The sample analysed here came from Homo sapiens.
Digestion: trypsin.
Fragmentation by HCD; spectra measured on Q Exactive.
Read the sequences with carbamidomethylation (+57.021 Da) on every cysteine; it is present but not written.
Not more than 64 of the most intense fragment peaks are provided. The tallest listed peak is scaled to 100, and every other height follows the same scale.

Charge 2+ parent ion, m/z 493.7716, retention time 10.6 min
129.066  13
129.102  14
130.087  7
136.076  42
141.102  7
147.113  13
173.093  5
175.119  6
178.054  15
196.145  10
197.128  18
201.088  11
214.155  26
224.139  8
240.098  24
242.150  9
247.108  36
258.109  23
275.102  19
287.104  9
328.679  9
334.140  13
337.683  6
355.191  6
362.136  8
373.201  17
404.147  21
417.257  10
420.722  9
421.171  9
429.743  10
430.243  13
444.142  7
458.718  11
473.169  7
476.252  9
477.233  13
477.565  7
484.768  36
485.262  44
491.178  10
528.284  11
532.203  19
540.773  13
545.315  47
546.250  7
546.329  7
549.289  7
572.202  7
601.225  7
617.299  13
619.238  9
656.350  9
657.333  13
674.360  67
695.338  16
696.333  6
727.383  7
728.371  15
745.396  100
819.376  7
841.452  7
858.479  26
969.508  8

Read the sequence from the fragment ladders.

The precursor appears at m/z 493.7716 with charge 2+; its neutral mass is 985.529 Da.

y ions in order from the C-terminus, measured from water plus a proton (19.018):
y1 147.113: +128.095 = K
y3 417.257: +270.144 = possibly N + R
y4 545.315: +128.058 = Q
y5 674.360: +129.045 = E
y6 745.396: +71.036 = A
y7 858.479: +113.083 = L/I
From the final y ion to the whole peptide (MH+): 128.06 = Q

These steps get as far as QLAEQ<gap 270.144>K, leaving the gaps open. Read L as L or I.

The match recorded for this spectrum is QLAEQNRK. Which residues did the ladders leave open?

NR accounts for the 270.144 gap (calc. 270.144).
Its calculated mass is 985.530 Da, and the precursor gives 985.529.

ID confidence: near certain, 99%
Assignments: [(129.102, "y1-H2O+"), (130.087, "y1-NH3+"), (147.113, "y1+"), (173.093, "int AE-CO"), (201.088, "int AE"), (214.155, "a2+"), (224.139, "b2-H2O+"), (240.098, "int EQ-H2O"), (242.150, "b2+"), (258.109, "int EQ"), (328.679, "y5-H2O++"), (337.683, "y5++"), (373.201, "y6++"), (417.257, "y3+"), (420.722, "b7++"), (429.743, "y7++"), (484.768, "precursor-H2O++"), (485.262, "precursor-NH3++"), (528.284, "y4-NH3+"), (545.315, "y4+"), (656.350, "y5-H2O+"), (657.333, "y5-NH3+"), (674.360, "y5+"), (727.383, "y6-H2O+"), (728.371, "y6-NH3+"), (745.396, "y6+"), (841.452, "y7-NH3+"), (858.479, "y7+")]